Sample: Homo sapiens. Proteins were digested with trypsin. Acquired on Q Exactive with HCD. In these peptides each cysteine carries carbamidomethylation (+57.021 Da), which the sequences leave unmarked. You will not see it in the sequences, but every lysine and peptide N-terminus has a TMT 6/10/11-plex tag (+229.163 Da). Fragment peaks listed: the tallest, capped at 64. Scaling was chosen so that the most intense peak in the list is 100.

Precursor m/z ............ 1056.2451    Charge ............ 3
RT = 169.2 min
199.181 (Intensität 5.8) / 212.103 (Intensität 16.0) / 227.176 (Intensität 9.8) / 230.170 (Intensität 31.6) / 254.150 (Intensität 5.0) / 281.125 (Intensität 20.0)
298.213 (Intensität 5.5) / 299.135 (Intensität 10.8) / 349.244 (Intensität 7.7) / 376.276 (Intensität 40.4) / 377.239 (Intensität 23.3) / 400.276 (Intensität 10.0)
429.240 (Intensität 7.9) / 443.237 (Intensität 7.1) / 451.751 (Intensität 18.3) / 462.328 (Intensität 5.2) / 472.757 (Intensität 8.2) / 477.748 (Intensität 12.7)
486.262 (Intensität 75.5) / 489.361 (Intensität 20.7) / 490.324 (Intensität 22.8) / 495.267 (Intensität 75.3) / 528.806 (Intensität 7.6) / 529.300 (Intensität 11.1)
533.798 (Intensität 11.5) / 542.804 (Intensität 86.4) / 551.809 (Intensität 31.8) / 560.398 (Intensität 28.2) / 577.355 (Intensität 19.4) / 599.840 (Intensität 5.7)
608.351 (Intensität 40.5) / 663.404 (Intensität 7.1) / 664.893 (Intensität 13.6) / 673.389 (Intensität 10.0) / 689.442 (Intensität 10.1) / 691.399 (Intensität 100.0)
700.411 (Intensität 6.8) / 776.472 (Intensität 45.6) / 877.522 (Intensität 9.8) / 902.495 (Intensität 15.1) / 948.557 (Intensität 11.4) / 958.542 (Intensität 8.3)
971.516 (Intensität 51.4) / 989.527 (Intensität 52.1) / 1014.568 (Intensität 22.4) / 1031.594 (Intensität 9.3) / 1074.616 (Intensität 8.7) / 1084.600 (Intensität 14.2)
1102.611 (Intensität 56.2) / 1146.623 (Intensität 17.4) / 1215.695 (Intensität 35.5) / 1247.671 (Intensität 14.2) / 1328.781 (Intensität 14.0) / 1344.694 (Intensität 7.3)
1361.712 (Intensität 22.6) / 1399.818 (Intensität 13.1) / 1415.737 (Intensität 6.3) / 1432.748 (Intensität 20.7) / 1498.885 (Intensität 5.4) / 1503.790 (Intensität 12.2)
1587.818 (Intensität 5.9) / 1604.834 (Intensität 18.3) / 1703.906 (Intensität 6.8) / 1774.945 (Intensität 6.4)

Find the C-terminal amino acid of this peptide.
Lysine, written K.

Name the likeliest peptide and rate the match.
FISNPNSIILAVTAANTDM[+15.9949]ATSEALK (almost certain)

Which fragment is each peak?
- internal II-CO, 199.181
- internal NP, 212.103
- internal II, 227.176
- cleaved tag, 230.170
- internal SNP-H2O, 281.125
- internal ILA, 298.213
- internal SNP, 299.135
- a_1, 349.244
- y_1, 376.276
- b_1, 377.239
- a_2, 462.328
- y_2, 489.361
- b_2, 490.324
- y_3, 560.398
- b_3, 577.355
- a_4, 663.404
- b_4-H2O, 673.389
- y_4, 689.442
- b_4, 691.399
- y_5, 776.472
- y_6, 877.522
- b_6, 902.495
- y_7, 948.557
- b_7-H2O, 971.516
- b_7, 989.527
- y_8-CH4SO, 1031.594
- a_8, 1074.616
- b_8-H2O, 1084.600
- b_8, 1102.611
- y_9-CH4SO, 1146.623
- b_9, 1215.695
- y_10-CH4SO, 1247.671
- b_10, 1328.781
- y_11-CH4SO, 1361.712
- b_11, 1399.818
- y_12-CH4SO, 1432.748
- b_12, 1498.885
- y_13-CH4SO, 1503.790
- y_14-CH4SO, 1604.834
- y_15-CH4SO, 1703.906
- y_16-CH4SO, 1774.945